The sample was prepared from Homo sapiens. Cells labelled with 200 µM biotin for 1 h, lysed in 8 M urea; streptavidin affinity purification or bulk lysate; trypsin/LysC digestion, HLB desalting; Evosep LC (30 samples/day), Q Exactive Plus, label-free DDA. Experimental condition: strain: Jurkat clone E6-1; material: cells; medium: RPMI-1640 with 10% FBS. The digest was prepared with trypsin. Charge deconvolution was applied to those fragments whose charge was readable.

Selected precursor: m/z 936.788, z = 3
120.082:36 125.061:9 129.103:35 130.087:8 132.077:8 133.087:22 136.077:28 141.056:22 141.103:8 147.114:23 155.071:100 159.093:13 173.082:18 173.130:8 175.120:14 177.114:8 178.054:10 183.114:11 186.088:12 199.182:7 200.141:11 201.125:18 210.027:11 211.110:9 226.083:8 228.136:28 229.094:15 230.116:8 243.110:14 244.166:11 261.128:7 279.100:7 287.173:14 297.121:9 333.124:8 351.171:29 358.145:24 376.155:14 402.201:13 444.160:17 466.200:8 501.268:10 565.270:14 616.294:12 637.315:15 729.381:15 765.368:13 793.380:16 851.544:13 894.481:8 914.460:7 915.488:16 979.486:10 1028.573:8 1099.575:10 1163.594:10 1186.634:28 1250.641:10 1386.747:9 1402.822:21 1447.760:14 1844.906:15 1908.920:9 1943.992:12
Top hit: INQGQM(ox)LVTFADSHSALSVLDVDGM(ox)K
P(correct): 0.90
Other candidates: none found
Chemical formula: C119H194N32O42S2
Theoretical neutral mass: 2807.3470 Da
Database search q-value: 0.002
Organism: Homo sapiens
Precursor neutral mass: 2807.342 Da
Peaks accounted for:
147.114: y1+
351.171: y3+
466.200: y4+
565.270: y5+
793.380: y7+
979.486: y9+
1163.594: y11+
1250.641: y12+
1908.920: y18+
228.136: b2+
129.103: y1-H2O+
130.087: y1-NH3+
287.173: y3-CH4SO+
402.201: y4-CH4SO+
501.268: y5-CH4SO+
616.294: y6-CH4SO+
729.381: y7-CH4SO+
915.488: y9-CH4SO+
1028.573: y10-CH4SO+
1186.634: y12-CH4SO+
1844.906: y18-CH4SO+
1943.992: y19-CH4SO+
211.110: b2-NH3+
200.141: a2+
333.124: int. GQM(ox)
120.082: imm(F)